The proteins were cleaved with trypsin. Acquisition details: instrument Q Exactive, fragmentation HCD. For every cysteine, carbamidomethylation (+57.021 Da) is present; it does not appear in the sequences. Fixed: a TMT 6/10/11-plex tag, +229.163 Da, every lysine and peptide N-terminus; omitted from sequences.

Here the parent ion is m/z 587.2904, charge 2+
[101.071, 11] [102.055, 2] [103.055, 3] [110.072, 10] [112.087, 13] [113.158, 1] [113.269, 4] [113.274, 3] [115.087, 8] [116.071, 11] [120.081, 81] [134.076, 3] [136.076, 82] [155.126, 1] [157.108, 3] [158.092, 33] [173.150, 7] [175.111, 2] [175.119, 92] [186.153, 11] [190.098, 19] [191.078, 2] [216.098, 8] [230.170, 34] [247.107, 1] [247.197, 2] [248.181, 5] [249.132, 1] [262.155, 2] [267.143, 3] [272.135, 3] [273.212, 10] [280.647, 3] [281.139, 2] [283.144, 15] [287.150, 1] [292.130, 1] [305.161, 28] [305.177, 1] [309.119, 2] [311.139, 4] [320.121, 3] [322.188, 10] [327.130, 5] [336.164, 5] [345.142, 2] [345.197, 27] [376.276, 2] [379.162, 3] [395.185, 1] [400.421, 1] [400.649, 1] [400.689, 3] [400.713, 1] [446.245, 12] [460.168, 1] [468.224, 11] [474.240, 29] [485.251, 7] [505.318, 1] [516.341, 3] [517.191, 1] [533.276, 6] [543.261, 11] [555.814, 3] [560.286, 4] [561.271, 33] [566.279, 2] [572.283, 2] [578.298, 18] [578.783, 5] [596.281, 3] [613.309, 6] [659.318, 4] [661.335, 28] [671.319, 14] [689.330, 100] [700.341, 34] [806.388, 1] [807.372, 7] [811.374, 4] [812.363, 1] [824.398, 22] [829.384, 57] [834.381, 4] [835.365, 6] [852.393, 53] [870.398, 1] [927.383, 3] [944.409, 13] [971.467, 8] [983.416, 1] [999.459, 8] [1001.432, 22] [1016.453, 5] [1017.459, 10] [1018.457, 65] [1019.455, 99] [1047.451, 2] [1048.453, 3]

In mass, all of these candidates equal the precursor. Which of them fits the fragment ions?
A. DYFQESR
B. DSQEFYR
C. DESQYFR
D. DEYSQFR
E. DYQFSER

C fits best. Per candidate, the matched b and y ions number 5 for A, 7 for B, 12 for C, 8 for D and 4 for E.

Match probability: 0.99
Fragment matches:
b4: 689.330
y1: 175.119
Imm-Y: 136.076
Imm-F: 120.081
y6: 829.384
b5: 852.393
tag ion: 230.170
y5: 700.341
b3: 561.271
y1-NH3: 158.092
b2: 474.240
y2-NH3: 305.161
a4: 661.335
b1: 345.197
a5: 824.398
internal YF-CO: 283.144
b4-H2O: 671.319
Imm-R-NH3: 112.087
a2: 446.245
b3-H2O: 543.261
y3-NH3: 468.224
Imm-Q: 101.071
y2: 322.188
internal SQ: 216.098
b6: 999.459
a6: 971.467
y3: 485.251
b5-NH3: 835.365
a3: 533.276
y4: 613.309
internal ESQ-H2O: 327.130
p-NH3²⁺: 578.783
y6-H2O: 811.374
internal YF: 311.139
b5-H2O: 834.381
y1-H2O: 157.108
y4-NH3: 596.281
internal SQY: 379.162
Imm-E: 102.055
internal ESQ: 345.142
internal QY: 292.130
y6-NH3: 812.363